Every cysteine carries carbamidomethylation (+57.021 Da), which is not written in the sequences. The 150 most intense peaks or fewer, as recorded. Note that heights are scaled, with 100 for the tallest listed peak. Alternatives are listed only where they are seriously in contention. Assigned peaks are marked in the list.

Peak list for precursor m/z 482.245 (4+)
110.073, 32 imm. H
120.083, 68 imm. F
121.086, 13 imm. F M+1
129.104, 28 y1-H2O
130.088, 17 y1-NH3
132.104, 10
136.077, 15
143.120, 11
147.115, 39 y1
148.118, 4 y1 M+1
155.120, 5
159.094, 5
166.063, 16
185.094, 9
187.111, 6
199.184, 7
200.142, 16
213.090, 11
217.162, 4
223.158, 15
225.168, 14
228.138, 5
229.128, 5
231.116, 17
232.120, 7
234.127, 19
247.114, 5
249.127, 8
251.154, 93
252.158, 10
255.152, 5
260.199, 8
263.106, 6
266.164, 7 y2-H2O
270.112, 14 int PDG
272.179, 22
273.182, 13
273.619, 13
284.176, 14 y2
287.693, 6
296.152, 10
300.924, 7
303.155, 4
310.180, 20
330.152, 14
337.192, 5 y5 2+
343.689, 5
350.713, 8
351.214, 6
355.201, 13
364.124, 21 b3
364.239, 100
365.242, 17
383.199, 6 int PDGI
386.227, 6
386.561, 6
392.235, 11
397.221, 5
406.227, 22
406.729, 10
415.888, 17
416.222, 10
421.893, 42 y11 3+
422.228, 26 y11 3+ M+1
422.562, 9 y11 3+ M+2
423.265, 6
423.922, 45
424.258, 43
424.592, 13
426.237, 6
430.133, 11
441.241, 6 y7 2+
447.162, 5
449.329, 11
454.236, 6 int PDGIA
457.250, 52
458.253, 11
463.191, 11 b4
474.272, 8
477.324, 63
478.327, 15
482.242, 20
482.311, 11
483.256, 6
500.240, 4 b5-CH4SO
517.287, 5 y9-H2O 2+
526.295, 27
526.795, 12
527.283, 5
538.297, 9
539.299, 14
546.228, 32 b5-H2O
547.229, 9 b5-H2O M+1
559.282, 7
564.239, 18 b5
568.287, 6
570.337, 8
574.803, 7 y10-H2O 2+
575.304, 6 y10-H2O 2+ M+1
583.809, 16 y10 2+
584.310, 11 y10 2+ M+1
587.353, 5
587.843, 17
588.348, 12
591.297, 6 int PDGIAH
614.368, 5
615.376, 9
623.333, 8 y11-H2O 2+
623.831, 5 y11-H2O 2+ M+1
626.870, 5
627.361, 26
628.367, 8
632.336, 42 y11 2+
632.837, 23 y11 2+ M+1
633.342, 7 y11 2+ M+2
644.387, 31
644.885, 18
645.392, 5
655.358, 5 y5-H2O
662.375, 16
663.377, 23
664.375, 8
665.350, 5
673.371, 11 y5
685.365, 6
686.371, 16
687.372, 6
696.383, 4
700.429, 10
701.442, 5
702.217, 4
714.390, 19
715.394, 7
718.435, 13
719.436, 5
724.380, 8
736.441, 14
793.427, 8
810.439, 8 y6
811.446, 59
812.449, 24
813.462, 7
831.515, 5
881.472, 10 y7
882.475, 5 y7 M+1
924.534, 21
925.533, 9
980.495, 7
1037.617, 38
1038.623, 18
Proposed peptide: SEM(ox)VTVPDGIAHFLEHK - good
PTMs: oxidation on M3; Molecular formula: C85H132N22O27S; Monoisotopic mass: 1924.9353 Da; Matched intensity: 27%; Bond coverage: 10 of 16; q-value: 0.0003; Protein: Pitrilysin family protein (RAK27_06500, A0AAW9K7N5); Position in protein: 56-72; Measured neutral mass: 1924.951 Da

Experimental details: Sample details: material: bacterial cells; medium: meat simulation medium; time: exponential growth phase. For digestion, trypsin was used. Tandem mass spectra were obtained on Q Exactive HF-X by means of HCD fragmentation.